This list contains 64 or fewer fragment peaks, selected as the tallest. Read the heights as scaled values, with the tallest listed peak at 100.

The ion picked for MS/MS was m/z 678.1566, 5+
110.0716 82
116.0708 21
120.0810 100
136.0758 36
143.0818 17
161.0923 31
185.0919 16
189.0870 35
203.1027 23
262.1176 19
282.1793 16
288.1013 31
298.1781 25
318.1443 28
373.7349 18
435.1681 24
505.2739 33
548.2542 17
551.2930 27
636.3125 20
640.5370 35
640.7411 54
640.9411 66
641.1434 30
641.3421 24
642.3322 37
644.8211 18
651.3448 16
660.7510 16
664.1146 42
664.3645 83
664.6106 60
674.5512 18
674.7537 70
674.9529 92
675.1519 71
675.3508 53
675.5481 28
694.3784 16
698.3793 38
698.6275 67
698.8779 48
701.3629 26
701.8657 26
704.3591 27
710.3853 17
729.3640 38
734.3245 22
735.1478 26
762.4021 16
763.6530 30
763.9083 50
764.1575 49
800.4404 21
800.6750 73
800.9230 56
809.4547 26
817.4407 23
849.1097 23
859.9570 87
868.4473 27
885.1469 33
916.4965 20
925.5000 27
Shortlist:
- STFNFHPNVRPVPLELHIQGFNISHTQTR (fairly high, 90%)
Modifications: none; Molecular formula: C153H232N46O42; Precursor error: +1.0 ppm; Matched intensity: 48%; Bond coverage: 10 of 28; Protein: U5 small nuclear ribonucleoprotein 200 kDa helicase (SNRNP200, O75643); Location: 1510-1538
Matched peaks: 505.2739 = y4, 642.3322 = y5, 729.3640 = y6, 644.8211 = y11++, 701.3629 = y12++, 551.2930 = y14+++, 885.1469 = y23+++, 640.5370 = y27^5, 660.7510 = y28^5, 189.0870 = b2, 734.3245 = b6, 868.4473 = b15++, 849.1097 = b22+++, 636.3125 = y11-NH3++, 817.4407 = y14-H2O++, 318.1443 = b3-H2O, 161.0923 = a2, 674.5512 = p-H2O^5, 674.7537 = p-NH3^5, 110.0716 = imm. H, 120.0810 = imm. F, 640.7411 = y27^5 M+1, 640.9411 = y27^5 M+2, 641.1434 = y27^5 M+3, 674.9529 = p-NH3^5 M+1, 675.1519 = p-NH3^5 M+2, 675.3508 = p-NH3^5 M+3, 701.8657 = y12++ M+1

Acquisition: The sample comes from Homo sapiens. Recorded for this sample: strain: Jurkat; extract: K-GG peptide immunoprecipitation; method: SILAC triple labelling (light/medium/heavy), basic reversed-phase fractionation; fraction: basic reversed-phase fraction 1. The peptide ions were fragmented by HCD.